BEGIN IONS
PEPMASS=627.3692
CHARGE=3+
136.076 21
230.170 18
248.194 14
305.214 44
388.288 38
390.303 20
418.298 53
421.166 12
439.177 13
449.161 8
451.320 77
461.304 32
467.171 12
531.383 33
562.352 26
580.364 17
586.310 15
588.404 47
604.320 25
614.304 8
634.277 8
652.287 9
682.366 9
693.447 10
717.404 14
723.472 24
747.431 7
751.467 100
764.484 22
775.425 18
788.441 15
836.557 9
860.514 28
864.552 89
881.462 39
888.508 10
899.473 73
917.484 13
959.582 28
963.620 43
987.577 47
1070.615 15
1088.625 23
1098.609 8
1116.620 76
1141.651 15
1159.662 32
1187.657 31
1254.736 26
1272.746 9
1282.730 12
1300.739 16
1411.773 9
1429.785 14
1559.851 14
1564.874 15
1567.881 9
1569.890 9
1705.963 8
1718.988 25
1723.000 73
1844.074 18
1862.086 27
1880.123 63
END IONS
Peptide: [+304.2071]-IIGYLVEALEK[+304.2071] plus an aluminium ion in place of three protons (+23.958 Da), site not determined
Probability: 90%
Species: Python bivittatus
Ions assigned:
136.08  imm Y
305.21  cleaved tag
390.30  a1
418.30  b1
451.32  y1
467.17  int(E[+23.9581]ALE)
531.38  b2
562.35  y2-18
580.36  y2
588.40  b3
693.45  y3
723.47  a4
751.47  b4
764.48  y4
836.56  a5
864.55  b5
899.47  y5-18
917.48  y5
963.62  b6
1088.63  a7
1098.61  b7-18
1116.62  b7
1159.66  a8
1187.66  b8
1272.75  a9
1282.73  b9-18
1300.74  b9
1411.77  b10-18
1429.79  b10

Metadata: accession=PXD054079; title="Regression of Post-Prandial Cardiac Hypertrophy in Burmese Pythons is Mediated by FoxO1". Sample origin: Python bivittatus. Sample details: material: heart ventricle tissue; mixed: pooled feeding timepoints (TMT multiplex). Digest: trypsin. Tandem mass spectra were obtained on Q Exactive HF-X. Where isotope peaks gave a fragment's charge, it was converted to its singly charged m/z.